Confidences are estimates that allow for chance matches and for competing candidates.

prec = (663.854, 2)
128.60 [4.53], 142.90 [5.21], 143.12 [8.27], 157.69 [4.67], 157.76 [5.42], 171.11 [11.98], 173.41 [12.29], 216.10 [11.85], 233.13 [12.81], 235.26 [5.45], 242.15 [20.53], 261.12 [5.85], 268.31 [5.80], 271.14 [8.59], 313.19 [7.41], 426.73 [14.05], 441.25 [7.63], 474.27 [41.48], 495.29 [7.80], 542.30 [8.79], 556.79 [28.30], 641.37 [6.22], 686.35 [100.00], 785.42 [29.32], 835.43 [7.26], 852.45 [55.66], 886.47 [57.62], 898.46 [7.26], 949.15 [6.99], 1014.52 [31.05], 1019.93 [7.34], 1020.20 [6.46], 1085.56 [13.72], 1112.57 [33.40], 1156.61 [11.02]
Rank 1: AVAAQTVPN(deam)PTTR, strong
Chemical formula: C56H95N17O20 | Monoisotopic mass: 1325.6939 Da | Protein match: alpha-amylase (FEAC_27480, A0A0D8FQG2) | Position in protein: 252-264 | Neutral mass: 1325.693 Da | Stretches of unproven order: A1-V2, P8-N9, P10-R13
Annotation:
128.60 [4.53] (unassigned), 142.90 [5.21] (unassigned), 143.12 [8.27] (a2), 157.69 [4.67] (unassigned), 157.76 [5.42] (unassigned), 171.11 [11.98] (b2), 173.41 [12.29] (unassigned), 216.10 [11.85] (unassigned), 233.13 [12.81] (unassigned), 235.26 [5.45] (unassigned), 242.15 [20.53] (b3), 261.12 [5.85] (unassigned), 268.31 [5.80] (unassigned), 271.14 [8.59] (int. AAQ), 313.19 [7.41] (b4), 426.73 [14.05] (unassigned), 441.25 [7.63] (b5), 474.27 [41.48] (y4), 495.29 [7.80] (unassigned), 542.30 [8.79] (b6), 556.79 [28.30] (unassigned), 641.37 [6.22] (b7), 686.35 [100.00] (y6), 785.42 [29.32] (y7), 835.43 [7.26] (b9-18), 852.45 [55.66] (unassigned), 886.47 [57.62] (y8), 898.46 [7.26] (unassigned), 949.15 [6.99] (unassigned), 1014.52 [31.05] (y9), 1019.93 [7.34] (unassigned), 1020.20 [6.46] (unassigned), 1085.56 [13.72] (y10), 1112.57 [33.40] (unassigned), 1156.61 [11.02] (y11)

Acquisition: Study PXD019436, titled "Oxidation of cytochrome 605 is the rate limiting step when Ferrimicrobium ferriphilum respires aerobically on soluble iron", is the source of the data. Sample origin: Ferrimicrobium acidiphilum DSM 19497. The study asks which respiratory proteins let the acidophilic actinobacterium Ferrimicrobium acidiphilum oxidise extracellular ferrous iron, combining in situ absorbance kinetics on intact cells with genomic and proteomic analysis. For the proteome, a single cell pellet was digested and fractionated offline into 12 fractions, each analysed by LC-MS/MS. Recorded for this sample: strain: DSM 19497; material: cells. Digested with trypsin. The peptide ions were fragmented by HCD; the mass spectrometer was Orbitrap Fusion.